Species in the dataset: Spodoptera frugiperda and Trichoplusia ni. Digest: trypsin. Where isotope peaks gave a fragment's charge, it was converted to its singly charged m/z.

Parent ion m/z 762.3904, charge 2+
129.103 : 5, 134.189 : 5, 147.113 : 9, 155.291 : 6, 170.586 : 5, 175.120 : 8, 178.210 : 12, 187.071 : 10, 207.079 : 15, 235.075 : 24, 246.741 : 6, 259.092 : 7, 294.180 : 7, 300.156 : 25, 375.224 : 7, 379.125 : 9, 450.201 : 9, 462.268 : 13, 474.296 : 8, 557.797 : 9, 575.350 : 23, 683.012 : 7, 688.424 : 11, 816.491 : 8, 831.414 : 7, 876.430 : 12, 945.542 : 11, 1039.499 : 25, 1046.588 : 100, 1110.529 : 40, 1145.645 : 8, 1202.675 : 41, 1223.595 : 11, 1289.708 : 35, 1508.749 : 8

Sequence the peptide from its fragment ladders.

The precursor has m/z 762.3904 and charge 2+, which gives a neutral mass of 1522.766 Da.

The y series is read from the C-terminus and starts from water plus a proton (19.018):
y1 175.120: +156.102 = R
y? 462.268: +287.148 = a gap that could be M + R
y? 575.350: +113.082 = L/I
y? 688.424: +113.074 = L/I
y? 816.491: +128.067 = Q
y? 945.542: +129.051 = E
y? 1046.588: +101.046 = T
y? 1145.645: +99.057 = V
y? 1202.675: +57.030 = G
y? 1289.708: +87.033 = S
Gap between the last y ion and the whole peptide (MH+): 234.07 = a gap that could be M(+15.99) + S

For the b series, read from the N-terminus and start from a proton (1.007):
b2 235.075: +234.068 = a gap that could be M(+15.99) + S
b4 379.125: +144.050 = a gap that could be G + S

What the steps support is [234.068 Da]SGVTEQLL[287.148 Da]R; they leave the rest open. Leu and Ile weigh the same, so both are written L.

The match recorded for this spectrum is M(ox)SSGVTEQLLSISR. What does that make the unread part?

Gap 234.068 -> M(ox)S (234.067)
Gap 287.148 -> SIS (287.148)
Total: 1522.766 Da calculated, 1522.766 Da from the precursor.

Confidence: 0.99
Fragment assignments: 175.120 [y1+]; 462.268 [y4+]; 575.350 [y5+]; 688.424 [y6+]; 816.491 [y7+]; 945.542 [y8+]; 1046.588 [y9+]; 1145.645 [y10+]; 1202.675 [y11+]; 1289.708 [y12+]; 235.075 [b2+]; 379.125 [b4+]; 207.079 [a2+]